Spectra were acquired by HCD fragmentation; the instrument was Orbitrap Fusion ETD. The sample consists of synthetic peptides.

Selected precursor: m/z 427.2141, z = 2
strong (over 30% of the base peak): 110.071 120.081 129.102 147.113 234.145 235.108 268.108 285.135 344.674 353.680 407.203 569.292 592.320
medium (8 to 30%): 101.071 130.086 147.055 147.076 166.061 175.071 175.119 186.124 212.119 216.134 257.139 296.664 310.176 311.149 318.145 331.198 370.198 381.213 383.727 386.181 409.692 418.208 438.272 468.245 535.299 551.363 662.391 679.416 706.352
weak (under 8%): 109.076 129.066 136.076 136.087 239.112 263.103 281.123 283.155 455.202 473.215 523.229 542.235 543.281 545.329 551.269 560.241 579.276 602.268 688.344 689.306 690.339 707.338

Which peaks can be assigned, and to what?
110.071 (immonium H) | 120.081 (immonium F) | 129.102 (y(1)-H2O) | 130.086 (y(1)-NH3) | 147.113 (y(1)) | 216.134 (y(2)-H2O) | 234.145 (y(2)) | 235.108 (internal-SF) | 239.112 (internal-HT) | 257.139 (a(2)) | 285.135 (b(2)) | 344.674 (y(6)-H2O++) | 353.680 (y(6)++) | 381.213 (y(3)) | 386.181 (b(3)) | 418.208 (prec-H2O++) | 455.202 (b(4)-H2O) | 468.245 (y(4)) | 473.215 (b(4)) | 569.292 (y(5)) | 602.268 (b(5)-H2O) | 688.344 (y(6)-H2O) | 689.306 (b(6)-H2O) | 706.352 (y(6))

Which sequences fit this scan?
{"FHTSFSK": "secure, 99%"}

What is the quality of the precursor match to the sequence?
Taking 427.2138 as the calculated m/z, the error equals +0.8 ppm.